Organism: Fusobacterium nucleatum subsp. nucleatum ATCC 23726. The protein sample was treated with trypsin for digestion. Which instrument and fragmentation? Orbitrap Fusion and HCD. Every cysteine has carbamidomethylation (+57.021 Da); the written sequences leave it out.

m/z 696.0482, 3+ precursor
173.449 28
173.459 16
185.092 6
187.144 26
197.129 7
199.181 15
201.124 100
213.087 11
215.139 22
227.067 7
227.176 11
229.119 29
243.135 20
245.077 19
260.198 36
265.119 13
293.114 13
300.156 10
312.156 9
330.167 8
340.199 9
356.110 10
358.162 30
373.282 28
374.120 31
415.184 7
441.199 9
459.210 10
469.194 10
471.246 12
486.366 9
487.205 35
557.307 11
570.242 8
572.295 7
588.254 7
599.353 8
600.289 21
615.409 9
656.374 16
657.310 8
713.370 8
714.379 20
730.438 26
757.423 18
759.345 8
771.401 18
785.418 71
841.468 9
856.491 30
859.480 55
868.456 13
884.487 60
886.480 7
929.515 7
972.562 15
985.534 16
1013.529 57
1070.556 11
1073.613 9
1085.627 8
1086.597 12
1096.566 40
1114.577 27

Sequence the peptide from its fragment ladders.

The precursor ion at m/z 696.0482 carries charge 3+, so its neutral mass is 2085.123 Da.

y ladder from the C-terminus, baseline water + proton = 19.018:
y2 260.198: +241.180 = a gap that may be K + L/I (this step gives no order)
y3 373.282: +113.084 = L/I
y4 486.366: +113.084 = L/I
y5 615.409: +129.043 = E
y6 730.438: +115.029 = D
y7 859.480: +129.042 = E
y8 972.562: +113.082 = L/I
y9 1073.613: +101.051 = T
Remainder from the last y ion to MH+: 1012.52 = residues left unassigned

Series: b; read from: N-terminus; start: a proton (1.007):
b2 229.119: +228.112 = a gap that may be D + L/I, or E + V, or M + P (this step gives no order)
b3 330.167: +101.048 = T
b5 599.353: +269.186 = a gap that may be L/I + R (this step gives no order)
b6 714.379: +115.026 = D
b7 785.418: +71.039 = A
b8 884.487: +99.069 = V
b9 1013.529: +129.042 = E
b10 1114.577: +101.048 = T

From these steps alone: {228.112}T{269.186}DAVETLEDELL{241.180}. L stands for leucine or isoleucine, which have the same mass.

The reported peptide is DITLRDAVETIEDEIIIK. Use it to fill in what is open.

- DI: calculated 228.111, observed 228.112
- LR: calculated 269.185, observed 269.186
- IK: calculated 241.179, observed 241.180
The peptide's calculated mass is 2085.121 Da.

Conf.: 0.99
Peak identities: y3++ = 187.144; internal IT-H2O = 197.129; internal II-CO = 199.181; a2+ = 201.124; internal IT = 215.139; internal ED-H2O = 227.067; internal II = 227.176; b2+ = 229.119; internal IE = 243.135; internal ED = 245.077; y2+ = 260.198; internal AVE = 300.156; b3-H2O+ = 312.156; b3+ = 330.167; internal EDE-H2O = 356.110; internal IED = 358.162; y3+ = 373.282; internal EDE = 374.120; internal DAVE = 415.184; internal TIED = 459.210; internal DEII = 471.246; y4+ = 486.366; internal IEDE = 487.205; b5+ = 599.353; y5+ = 615.409; b6+ = 714.379; y6+ = 730.438; a7+ = 757.423; b7+ = 785.418; y7-H2O+ = 841.468; a8+ = 856.491; y7+ = 859.480; b8+ = 884.487; y16++ = 929.515; y8+ = 972.562; a9+ = 985.534; b9+ = 1013.529; y9+ = 1073.613; b10-H2O+ = 1096.566; b10+ = 1114.577